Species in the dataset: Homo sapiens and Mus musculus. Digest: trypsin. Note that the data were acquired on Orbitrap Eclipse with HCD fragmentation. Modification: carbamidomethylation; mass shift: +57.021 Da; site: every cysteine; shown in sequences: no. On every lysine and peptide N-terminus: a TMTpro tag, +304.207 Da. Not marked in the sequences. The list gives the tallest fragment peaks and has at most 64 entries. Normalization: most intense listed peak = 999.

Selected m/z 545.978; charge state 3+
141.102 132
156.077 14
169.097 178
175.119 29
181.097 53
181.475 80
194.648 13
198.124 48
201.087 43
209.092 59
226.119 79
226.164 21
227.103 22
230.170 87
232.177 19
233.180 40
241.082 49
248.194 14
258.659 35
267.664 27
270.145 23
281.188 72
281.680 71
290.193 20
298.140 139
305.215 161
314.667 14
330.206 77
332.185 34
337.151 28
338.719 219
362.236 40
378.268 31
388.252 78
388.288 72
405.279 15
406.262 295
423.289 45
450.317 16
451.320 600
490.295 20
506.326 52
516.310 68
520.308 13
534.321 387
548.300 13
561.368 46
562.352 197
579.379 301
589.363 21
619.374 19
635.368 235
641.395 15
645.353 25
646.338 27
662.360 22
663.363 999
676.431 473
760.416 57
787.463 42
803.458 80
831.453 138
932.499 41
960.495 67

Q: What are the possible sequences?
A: TQEPAEPQK
How sure: confident

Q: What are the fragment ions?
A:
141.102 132 internal-PA-28
156.077 14 ?
169.097 178 internal-PA
175.119 29 ?
181.097 53 ?
181.475 80 ?
194.648 13 ?
198.124 48 internal-PQ-28
201.087 43 internal-AE
209.092 59 internal-EP-18
226.119 79 internal-PQ
226.164 21 y1^2
227.103 22 internal-EP
230.170 87 ?
232.177 19 ?
233.180 40 ?
241.082 49 ?
248.194 14 ?
258.659 35 ?
267.664 27 ?
270.145 23 ?
281.188 72 ?
281.680 71 y2-17^2
290.193 20 y2^2
298.140 139 internal-EPA
305.215 161 cleaved tag
314.667 14 ?
330.206 77 y3-17^2
332.185 34 ?
337.151 28 ?
338.719 219 y3^2
362.236 40 ?
378.268 31 a1
388.252 78 ?
388.288 72 ?
405.279 15 ?
406.262 295 b1
423.289 45 ?
450.317 16 ?
451.320 600 y1
490.295 20 ?
506.326 52 a2
516.310 68 b2-18
520.308 13 ?
534.321 387 b2
548.300 13 ?
561.368 46 y2-18
562.352 197 y2-17
579.379 301 y2
589.363 21 ?
619.374 19 ?
635.368 235 a3
641.395 15 ?
645.353 25 b3-18
646.338 27 b3-17
662.360 22 ?
663.363 999 b3
676.431 473 y3
760.416 57 b4
787.463 42 y4-18
803.458 80 a5
831.453 138 b5
932.499 41 a6
960.495 67 b6

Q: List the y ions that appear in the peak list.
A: y1, y2 and y3.